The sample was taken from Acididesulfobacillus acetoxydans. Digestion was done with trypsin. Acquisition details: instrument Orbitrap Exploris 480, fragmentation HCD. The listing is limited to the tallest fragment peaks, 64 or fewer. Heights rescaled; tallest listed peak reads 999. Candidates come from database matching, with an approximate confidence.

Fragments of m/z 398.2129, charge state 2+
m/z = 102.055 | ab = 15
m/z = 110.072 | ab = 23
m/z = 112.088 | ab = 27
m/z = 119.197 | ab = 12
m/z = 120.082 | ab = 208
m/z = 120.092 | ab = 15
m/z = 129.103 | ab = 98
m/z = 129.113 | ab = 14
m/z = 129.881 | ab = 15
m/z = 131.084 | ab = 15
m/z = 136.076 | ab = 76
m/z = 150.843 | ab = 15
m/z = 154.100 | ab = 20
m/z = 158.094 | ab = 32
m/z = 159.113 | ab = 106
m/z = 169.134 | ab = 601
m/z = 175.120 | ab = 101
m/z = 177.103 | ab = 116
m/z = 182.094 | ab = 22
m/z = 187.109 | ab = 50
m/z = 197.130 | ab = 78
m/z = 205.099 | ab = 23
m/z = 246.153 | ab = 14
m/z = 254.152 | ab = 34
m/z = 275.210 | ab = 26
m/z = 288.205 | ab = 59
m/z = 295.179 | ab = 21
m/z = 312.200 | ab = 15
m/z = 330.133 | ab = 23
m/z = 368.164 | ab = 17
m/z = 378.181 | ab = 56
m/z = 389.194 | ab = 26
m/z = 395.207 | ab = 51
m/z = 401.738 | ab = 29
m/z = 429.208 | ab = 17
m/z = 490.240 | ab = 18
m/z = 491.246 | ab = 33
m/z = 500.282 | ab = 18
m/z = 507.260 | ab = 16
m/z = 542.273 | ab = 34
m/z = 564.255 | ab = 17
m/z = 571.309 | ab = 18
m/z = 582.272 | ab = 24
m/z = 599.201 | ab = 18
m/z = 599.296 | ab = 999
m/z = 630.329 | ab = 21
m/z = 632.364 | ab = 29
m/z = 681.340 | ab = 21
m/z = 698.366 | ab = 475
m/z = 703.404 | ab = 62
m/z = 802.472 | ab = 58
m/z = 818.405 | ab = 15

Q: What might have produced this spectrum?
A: PVGFYGR
Estimated confidence: almost certain

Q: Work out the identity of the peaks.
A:
y1 175.12
y3 395.21
y4 542.27
y5 599.30
y6 698.37
b2 197.13
b3 254.15
y1-NH3 158.09
y3-NH3 378.18
y5-NH3 582.27
y6-NH3 681.34
a2 169.13
internal GF-CO 177.10
internal GF 205.10
internal GFY 368.16
immonium R-NH3 112.09
immonium F 120.08
immonium R 129.11
immonium Y 136.08

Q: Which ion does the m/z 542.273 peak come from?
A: m/z 542.273 = y4; the last 4 residues (FYGR), charge 1+.

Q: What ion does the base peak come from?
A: The signal at m/z 599.296 is annotated y5: the last 5 residues (GFYGR), charge 1+.